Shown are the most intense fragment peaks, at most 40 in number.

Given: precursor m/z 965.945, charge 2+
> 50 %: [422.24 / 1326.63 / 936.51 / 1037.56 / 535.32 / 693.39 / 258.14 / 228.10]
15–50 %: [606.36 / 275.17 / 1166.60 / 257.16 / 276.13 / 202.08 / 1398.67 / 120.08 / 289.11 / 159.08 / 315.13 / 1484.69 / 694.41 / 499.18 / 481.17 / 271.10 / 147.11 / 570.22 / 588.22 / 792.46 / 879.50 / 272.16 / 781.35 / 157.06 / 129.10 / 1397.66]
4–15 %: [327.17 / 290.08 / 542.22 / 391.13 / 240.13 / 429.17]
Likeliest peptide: ASSSNSAC[Carbamidomethyl]ETGSVSALFQK
Certainty: 99%
Chemical formula: C78H127N23O32S | Cleavages seen: 14 of 18 | Observed mass: 1929.875 Da
Fragment assignments: 120.08: imm. F, 129.10: y1-H2O, 147.11: y1, 159.08: b2, 202.08: internal SN, 228.10: b3-H2O, 257.16: y2-H2O, 258.14: y2-NH3, 271.10: internal SSN-H2O, 272.16: internal SAL, 275.17: y2, 276.13: internal FQ, 289.11: internal SSN, 290.08: internal C[Carbamidomethyl]E, 315.13: b4-H2O, 391.13: internal C[Carbamidomethyl]ET, 422.24: y3, 429.17: b5-H2O, 535.32: y4, 606.36: y5, 693.39: y6, 792.46: y7, 879.50: y8, 936.51: y9, 1037.56: y10, 1166.60: y11, 1326.63: y12, 1484.69: y14

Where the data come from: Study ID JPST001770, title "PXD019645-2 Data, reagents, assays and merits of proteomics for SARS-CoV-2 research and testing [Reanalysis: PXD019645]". The study provides deep-scale proteomes of cell lines used in SARS-CoV-2 research (Calu-3, Caco-2, ACE2-transfected A549 and Vero E6) and follows proteome changes in Vero E6 cells on viral infection. It also builds spectral libraries for DIA and PRM assays of SARS-CoV-2 proteins. Protease for the digest: trypsin. The experiment used Orbitrap Fusion Lumos as its mass spectrometer.